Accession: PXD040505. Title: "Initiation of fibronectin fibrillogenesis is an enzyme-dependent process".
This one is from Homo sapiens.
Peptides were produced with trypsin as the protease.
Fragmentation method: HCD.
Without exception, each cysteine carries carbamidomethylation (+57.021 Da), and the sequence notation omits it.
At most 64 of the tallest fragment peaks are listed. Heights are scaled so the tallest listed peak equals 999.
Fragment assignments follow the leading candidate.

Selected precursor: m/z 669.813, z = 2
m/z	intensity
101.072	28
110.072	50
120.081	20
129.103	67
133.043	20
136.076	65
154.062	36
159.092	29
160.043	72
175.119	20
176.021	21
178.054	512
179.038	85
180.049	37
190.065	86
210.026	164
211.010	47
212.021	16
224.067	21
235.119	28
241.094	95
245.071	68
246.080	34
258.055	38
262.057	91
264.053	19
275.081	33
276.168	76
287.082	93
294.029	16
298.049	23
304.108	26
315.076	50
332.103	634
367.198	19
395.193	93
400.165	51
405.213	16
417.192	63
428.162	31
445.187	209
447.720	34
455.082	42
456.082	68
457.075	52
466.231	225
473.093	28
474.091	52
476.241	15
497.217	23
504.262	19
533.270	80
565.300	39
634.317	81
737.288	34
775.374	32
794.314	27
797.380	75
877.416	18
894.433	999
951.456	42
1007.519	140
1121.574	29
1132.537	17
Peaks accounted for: none
Peptide candidates: no peptide assigned
Observed mass: 1337.611 Da